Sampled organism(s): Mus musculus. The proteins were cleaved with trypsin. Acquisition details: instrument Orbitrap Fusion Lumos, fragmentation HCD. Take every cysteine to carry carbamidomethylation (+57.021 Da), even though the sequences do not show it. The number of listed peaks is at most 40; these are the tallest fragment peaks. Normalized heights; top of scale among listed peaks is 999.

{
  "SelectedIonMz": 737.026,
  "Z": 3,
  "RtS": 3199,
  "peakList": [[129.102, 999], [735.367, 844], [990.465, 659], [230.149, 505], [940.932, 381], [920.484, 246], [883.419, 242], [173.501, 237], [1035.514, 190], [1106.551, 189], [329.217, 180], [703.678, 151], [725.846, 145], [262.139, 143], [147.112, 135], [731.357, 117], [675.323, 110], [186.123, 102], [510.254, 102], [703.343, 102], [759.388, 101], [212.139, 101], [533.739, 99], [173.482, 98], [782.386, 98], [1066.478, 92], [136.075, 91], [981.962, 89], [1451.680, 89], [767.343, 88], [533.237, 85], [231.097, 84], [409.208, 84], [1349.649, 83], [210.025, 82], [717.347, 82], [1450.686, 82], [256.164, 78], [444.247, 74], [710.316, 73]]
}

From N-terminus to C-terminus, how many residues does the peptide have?
The peptide has 20 residues.

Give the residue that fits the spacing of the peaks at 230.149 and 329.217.
Gap of 99.068 observed, consistent with residue mass 99.068 for valine (V).

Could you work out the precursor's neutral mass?
Result 2208.056 Da; calc: (m/z − 1.00728) × 3.

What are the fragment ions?
- y(1)-H2O, 129.10
- y(6), 735.37
- y(18)(2+), 990.47
- b(2), 230.15
- y(17)(2+), 940.93
- y(8), 920.48
- y(16)(2+), 883.42
- y(9), 1035.51
- y(10), 1106.55
- b(3), 329.22
- y(19)(3+)+i, 703.68
- y(13)(2+), 725.85
- y(2), 262.14
- y(1), 147.11
- parent-NH3(3+), 731.36
- y(12)(2+), 675.32
- GK internal, 186.12
- y(4), 510.25
- y(19)(3+), 703.34
- b(7), 759.39
- b(2)-H2O, 212.14
- y(14)(2+), 782.39
- y(18)-NH3(2+), 981.96
- y(13)+i, 1451.68
- y(3), 409.21
- y(12), 1349.65
- y(6)-H2O, 717.35
- y(13), 1450.69
- b(4), 444.25

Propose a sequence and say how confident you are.
TKVDSDITNEADGKPQTFDK
Match confidence: very strong